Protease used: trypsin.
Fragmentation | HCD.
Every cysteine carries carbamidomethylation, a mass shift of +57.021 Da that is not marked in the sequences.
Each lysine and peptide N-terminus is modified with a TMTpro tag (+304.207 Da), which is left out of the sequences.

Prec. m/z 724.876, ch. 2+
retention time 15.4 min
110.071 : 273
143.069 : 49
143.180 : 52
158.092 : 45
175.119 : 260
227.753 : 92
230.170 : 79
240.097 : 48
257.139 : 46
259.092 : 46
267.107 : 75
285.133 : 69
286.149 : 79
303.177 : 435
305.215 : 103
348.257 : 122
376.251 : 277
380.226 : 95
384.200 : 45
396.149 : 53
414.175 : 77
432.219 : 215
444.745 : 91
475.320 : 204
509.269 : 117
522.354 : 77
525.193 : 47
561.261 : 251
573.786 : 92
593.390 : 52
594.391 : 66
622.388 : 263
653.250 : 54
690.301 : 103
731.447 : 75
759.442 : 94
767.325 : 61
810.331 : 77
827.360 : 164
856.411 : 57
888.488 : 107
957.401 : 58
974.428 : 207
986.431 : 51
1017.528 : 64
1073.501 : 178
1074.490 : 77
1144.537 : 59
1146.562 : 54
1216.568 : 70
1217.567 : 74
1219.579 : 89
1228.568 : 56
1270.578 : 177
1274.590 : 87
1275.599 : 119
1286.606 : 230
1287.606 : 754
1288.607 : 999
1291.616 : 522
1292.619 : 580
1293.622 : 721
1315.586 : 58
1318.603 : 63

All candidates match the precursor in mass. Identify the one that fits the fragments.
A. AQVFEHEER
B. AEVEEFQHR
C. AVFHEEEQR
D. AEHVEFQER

AVFHEEEQR (C).

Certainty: 99%
Fragment ions:
ion	m/z
imm. H	110.071
y1-17	158.092
y1	175.119
y2-17	286.149
y2	303.177
intact tag	305.215
a1	348.257
b1	376.251
b4^2	380.226
int. VFH	384.200
int. HEE	396.149
int. FHE	414.175
y3	432.219
b5^2	444.745
b2	475.320
b6^2	509.269
int. HEEE	525.193
y4	561.261
b7^2	573.786
a3	594.391
b3	622.388
y5	690.301
a4	731.447
b4	759.442
y6-17	810.331
y6	827.360
b5	888.488
y7-17	957.401
y7	974.428
b6	1017.528
y8	1073.501
b7	1146.562